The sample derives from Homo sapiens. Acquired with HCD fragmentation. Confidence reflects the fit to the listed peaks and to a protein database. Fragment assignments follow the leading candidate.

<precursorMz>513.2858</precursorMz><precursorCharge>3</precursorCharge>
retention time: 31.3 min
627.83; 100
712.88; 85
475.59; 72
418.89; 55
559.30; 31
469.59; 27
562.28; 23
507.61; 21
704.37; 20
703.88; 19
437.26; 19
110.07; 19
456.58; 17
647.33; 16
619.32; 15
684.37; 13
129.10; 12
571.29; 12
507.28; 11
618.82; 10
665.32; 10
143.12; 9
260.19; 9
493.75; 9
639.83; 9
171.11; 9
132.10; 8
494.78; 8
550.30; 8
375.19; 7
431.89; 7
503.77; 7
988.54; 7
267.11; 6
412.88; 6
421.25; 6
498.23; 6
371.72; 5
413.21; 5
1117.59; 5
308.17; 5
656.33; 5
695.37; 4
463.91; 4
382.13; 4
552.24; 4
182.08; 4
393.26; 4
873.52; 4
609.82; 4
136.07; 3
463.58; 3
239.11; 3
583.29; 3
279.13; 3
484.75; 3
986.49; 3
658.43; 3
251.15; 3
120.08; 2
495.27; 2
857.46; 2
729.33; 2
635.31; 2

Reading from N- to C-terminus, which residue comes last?
The residue is leucine or isoleucine (L/I).

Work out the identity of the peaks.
{"y1 +L": 132.10, "y2 +K": 260.19, "y5 +NRK": 658.43, "y7 +SQ": 873.52, "y7^2": 437.26, "y8 +D": 988.54, "y8^2": 494.78, "y9 +E": 1117.59, "y9^2": 559.30, "y10^2 +H": 627.83, "y10^3": 418.89, "y11^2 +I": 684.37, "y11^3": 456.58, "y12^2 +G": 712.88, "y12^3": 475.59, "b2 +LG": 171.11, "b4 +IH": 421.25, "b5 +E": 550.30, "b6 +D": 665.32, "b11^2": 639.83, "b12^2 +K": 703.88, "y10-H2O^2": 618.82, "y10-NH3^2": 619.32, "y12-NH3^2": 704.37, "b12-NH3^2": 695.37, "a2": 143.12, "a4": 393.26, "p-H2O^3": 507.28, "p-NH3^3": 507.61, "internal-HE-CO": 239.11, "internal-IH": 251.15, "internal-HE": 267.11, "internal-GIH": 308.17, "internal-HED": 382.13, "Imm-H": 110.07}

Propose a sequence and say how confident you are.
* LGIHEDSQNRKKL [near certain, 99%]